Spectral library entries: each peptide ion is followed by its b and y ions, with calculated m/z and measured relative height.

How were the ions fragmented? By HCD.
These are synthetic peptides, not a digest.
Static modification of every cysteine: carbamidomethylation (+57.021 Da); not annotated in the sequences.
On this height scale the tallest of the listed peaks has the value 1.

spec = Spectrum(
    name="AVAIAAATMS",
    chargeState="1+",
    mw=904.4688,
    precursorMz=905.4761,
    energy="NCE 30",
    mass_to_charge=[171.113, 237.090, 242.150, 338.138, 355.234, 409.175, 426.271, 480.212, 497.308, 551.249, 568.345, 664.333, 669.393, 800.433],
    intensity=[0.18, 0.07, 1.00, 0.06, 0.56, 0.02, 0.69, 0.02, 0.79, 0.02, 0.23, 0.01, 0.11, 0.02],
    label=["b2", "y2", "b3", "y3", "b4", "y4", "b5", "y5", "b6", "y6", "b7", "y7", "b8", "b9"]
)

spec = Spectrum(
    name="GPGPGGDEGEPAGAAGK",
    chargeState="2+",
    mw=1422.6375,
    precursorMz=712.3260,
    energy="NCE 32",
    mass_to_charge=[155.081, 204.134, 212.103, 275.171, 403.230, 571.320, 606.778, 635.289, 683.815, 757.384, 853.332, 1115.496, 1269.571],
    intensity=[0.44, 0.46, 0.20, 0.51, 0.31, 0.95, 1.00, 0.31, 0.30, 0.26, 0.26, 0.23, 0.39],
    label=["b2", "y2", "b3", "y3", "y5", "y7", "y14++", "y15++", "y16++", "y9", "b10", "y13", "y15"]
)

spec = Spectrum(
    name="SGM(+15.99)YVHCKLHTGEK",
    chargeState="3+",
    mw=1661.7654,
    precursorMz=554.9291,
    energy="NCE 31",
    mass_to_charge=[145.061, 147.113, 276.155, 286.145, 292.096, 333.177, 342.687, 346.147, 406.735, 434.225, 455.159, 486.750, 546.752, 554.228, 555.280, 571.283, 604.814, 615.281, 665.805, 684.367, 686.346, 691.287, 758.837, 759.863, 788.374, 812.462, 851.317, 972.493, 979.412, 1109.552],
    intensity=[0.09, 0.07, 0.02, 0.02, 0.08, 0.03, 0.01, 0.01, 0.01, 0.08, 0.04, 0.07, 0.03, 0.02, 1.00, 0.09, 0.13, 0.02, 0.01, 0.05, 0.32, 0.02, 0.07, 0.16, 0.10, 0.03, 0.01, 0.05, 0.01, 0.03],
    label=["b2", "y1", "y2", "y5++", "b3", "y3", "y6++", "b6++", "y7++", "y4", "b4", "y8++", "b9++", "b5", "y9++", "y5", "y10++", "b10++", "b11++", "y6", "y11++", "b6", "b13++", "y12++", "y13++", "y7", "b7", "y8", "b8", "y9"]
)

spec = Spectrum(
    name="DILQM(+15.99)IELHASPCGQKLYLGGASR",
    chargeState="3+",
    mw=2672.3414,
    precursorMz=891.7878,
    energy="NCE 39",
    mass_to_charge=[175.119, 229.118, 342.202, 390.210, 447.231, 470.261, 560.315, 703.864, 723.378, 747.380, 782.899, 836.462, 851.428, 964.557, 1149.637, 1309.668, 1406.721, 1493.753, 1564.790],
    intensity=[0.65, 0.99, 0.23, 0.11, 0.58, 0.11, 0.56, 0.18, 1.00, 0.17, 0.09, 0.83, 0.14, 0.36, 0.19, 0.08, 0.75, 0.35, 0.22],
    label=["y1", "b2", "b3", "y4", "y5", "b4", "y6", "y13++", "y7", "y14++", "y15++", "y8", "y16++", "y9", "y11", "y12", "y13", "y14", "y15"]
)

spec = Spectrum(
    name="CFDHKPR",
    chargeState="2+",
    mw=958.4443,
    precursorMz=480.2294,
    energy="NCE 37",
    mass_to_charge=[175.119, 269.166, 272.172, 308.106, 400.214, 400.267, 423.133, 537.326, 652.353, 799.421],
    intensity=[1.00, 0.56, 0.97, 0.07, 0.09, 0.47, 0.18, 0.98, 0.56, 0.20],
    label=["y1", "y4++", "y2", "b2", "y6++", "y3", "b3", "y4", "y5", "y6"]
)

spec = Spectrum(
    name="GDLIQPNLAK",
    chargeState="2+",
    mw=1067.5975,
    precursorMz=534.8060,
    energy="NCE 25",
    mass_to_charge=[147.113, 173.056, 218.150, 286.140, 331.234, 335.698, 392.240, 399.224, 445.277, 448.782, 506.295, 527.282, 542.330, 624.335, 670.388, 738.378, 783.472, 851.462, 896.556, 922.499],
    intensity=[0.03, 0.03, 0.05, 0.75, 0.02, 0.03, 0.09, 0.26, 0.02, 0.10, 0.01, 0.11, 1.00, 0.01, 0.77, 0.01, 0.37, 0.01, 0.04, 0.01],
    label=["y1", "b2", "y2", "b3", "y3", "y6++", "y7++", "b4", "y4", "y8++", "y9++", "b5", "y5", "b6", "y6", "b7", "y7", "b8", "y8", "b9"]
)

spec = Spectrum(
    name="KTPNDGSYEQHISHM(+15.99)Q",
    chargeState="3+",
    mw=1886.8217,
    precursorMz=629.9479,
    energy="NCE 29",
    mass_to_charge=[147.076, 230.150, 294.112, 384.677, 431.171, 448.706, 496.720, 513.227, 518.203, 556.273, 560.749, 594.759, 613.294, 629.278, 631.287, 638.275, 666.786, 685.820, 700.326, 724.299, 729.336, 768.346, 781.320, 797.866, 829.847, 863.389, 871.384, 880.371, 896.404, 992.432, 1025.447, 1120.491, 1188.510, 1332.564],
    intensity=[0.13, 0.30, 0.27, 0.09, 0.08, 0.04, 0.02, 0.02, 0.23, 0.05, 0.01, 0.02, 0.02, 0.13, 0.15, 0.01, 0.11, 0.04, 0.03, 0.09, 0.04, 0.12, 0.12, 0.44, 1.00, 0.05, 0.08, 0.18, 0.03, 0.05, 0.03, 0.05, 0.01, 0.01],
    label=["y1", "b2", "y2", "y6++", "y3", "y7++", "b9++", "y8++", "y4", "b5", "b10++", "y9++", "b6", "b11++", "y5", "y10++", "y11++", "b12++", "b7", "y12++", "b13++", "y6", "y13++", "b14++", "y14++", "b8", "b15++", "y15++", "y7", "b9", "y8", "b10", "y9", "y11"]
)

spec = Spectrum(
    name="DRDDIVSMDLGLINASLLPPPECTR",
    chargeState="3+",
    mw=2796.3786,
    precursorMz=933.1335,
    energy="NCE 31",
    mass_to_charge=[175.119, 331.650, 380.176, 428.703, 436.197, 502.189, 524.224, 609.277, 615.273, 662.293, 665.819, 714.342, 759.345, 801.374, 814.901, 856.398, 858.417, 933.493, 969.482, 971.501, 1047.441, 1082.566, 1160.525, 1169.598, 1217.547, 1330.631, 1354.678, 1443.715],
    intensity=[0.07, 0.04, 0.15, 0.14, 0.04, 0.02, 0.03, 0.05, 0.03, 0.10, 0.05, 0.11, 0.12, 0.03, 0.08, 1.00, 0.20, 0.87, 0.15, 0.04, 0.09, 0.05, 0.03, 0.05, 0.12, 0.13, 0.04, 0.05],
    label=["y1", "y5++", "y6++", "y7++", "y3", "b4", "b9++", "b11++", "b5", "y5", "b12++", "b6", "y6", "b7", "b15++", "y7", "b16++", "y17++", "y8", "b18++", "b9", "y9", "b10", "y10", "b11", "b12", "y12", "b13"]
)

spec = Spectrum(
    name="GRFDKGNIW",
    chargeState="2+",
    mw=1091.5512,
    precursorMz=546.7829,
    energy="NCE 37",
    mass_to_charge=[205.097, 214.130, 318.181, 331.174, 361.198, 388.196, 444.738, 476.225, 604.320, 661.342, 775.385, 888.469],
    intensity=[0.54, 0.11, 0.11, 0.08, 0.04, 0.44, 0.17, 0.89, 0.23, 0.28, 1.00, 0.12],
    label=["y1", "b2", "y2", "b6++", "b3", "b7++", "b8++", "b4", "b5", "b6", "b7", "b8"]
)

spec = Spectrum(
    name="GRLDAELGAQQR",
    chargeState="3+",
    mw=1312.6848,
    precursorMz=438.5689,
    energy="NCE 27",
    mass_to_charge=[175.119, 214.130, 216.122, 221.624, 251.640, 257.143, 280.151, 303.178, 321.664, 327.214, 336.693, 378.206, 406.717, 431.236, 442.235, 442.241, 502.273, 513.278, 559.295, 570.294, 642.321, 672.379, 755.405, 801.421, 812.426, 883.463, 1011.522],
    intensity=[0.04, 0.01, 0.04, 0.01, 0.03, 0.01, 0.04, 0.08, 0.03, 0.01, 0.07, 0.02, 0.02, 0.24, 0.10, 0.10, 0.19, 0.19, 1.00, 0.01, 0.89, 0.15, 0.07, 0.01, 0.07, 0.01, 0.01],
    label=["y1", "b2", "y3++", "b4++", "y4++", "b5++", "y5++", "y2", "b6++", "b3", "y6++", "b7++", "b8++", "y3", "b9++", "b4", "y4", "b5", "y5", "b11++", "b6", "y6", "b7", "y7", "b8", "b9", "b10"]
)

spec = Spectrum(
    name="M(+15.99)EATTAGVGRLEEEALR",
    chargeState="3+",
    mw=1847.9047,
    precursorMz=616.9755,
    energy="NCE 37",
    mass_to_charge=[175.119, 277.085, 288.203, 348.122, 359.240, 430.230, 449.170, 488.283, 508.280, 536.791, 586.325, 614.836, 617.325, 650.354, 700.878, 746.368, 751.402, 786.921, 851.442, 859.452, 1072.575, 1228.664, 1299.702],
    intensity=[0.52, 0.42, 0.03, 0.27, 0.24, 0.01, 0.03, 0.17, 0.03, 0.14, 0.08, 0.60, 0.24, 0.70, 0.71, 0.10, 1.00, 0.94, 0.22, 0.14, 0.02, 0.01, 0.02],
    label=["y1", "b2", "y2", "b3", "y3", "y7++", "b4", "y4", "y8++", "y9++", "y10++", "y11++", "y5", "y12++", "y13++", "y6", "y14++", "y15++", "y16++", "y7", "y9", "y11", "y12"]
)

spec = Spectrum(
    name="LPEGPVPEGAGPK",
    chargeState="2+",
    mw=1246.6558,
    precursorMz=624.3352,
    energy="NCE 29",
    mass_to_charge=[211.144, 244.166, 301.187, 328.174, 340.187, 372.224, 397.208, 426.235, 429.246, 454.745, 494.261, 519.267, 558.288, 567.793, 593.329, 655.341, 754.409, 819.425, 851.462, 908.484, 947.483, 1004.505, 1037.526, 1134.579],
    intensity=[0.14, 0.02, 0.03, 0.02, 0.10, 0.01, 0.07, 0.02, 0.04, 0.02, 0.01, 0.01, 0.01, 1.00, 0.07, 0.37, 0.02, 0.01, 0.18, 0.33, 0.01, 0.02, 0.22, 0.03],
    label=["b2", "y2", "y3", "y7++", "b3", "y4", "b4", "y9++", "y5", "y10++", "b5", "y11++", "y6", "y12++", "b6", "y7", "y8", "b8", "y9", "y10", "b10", "b11", "y11", "y12"]
)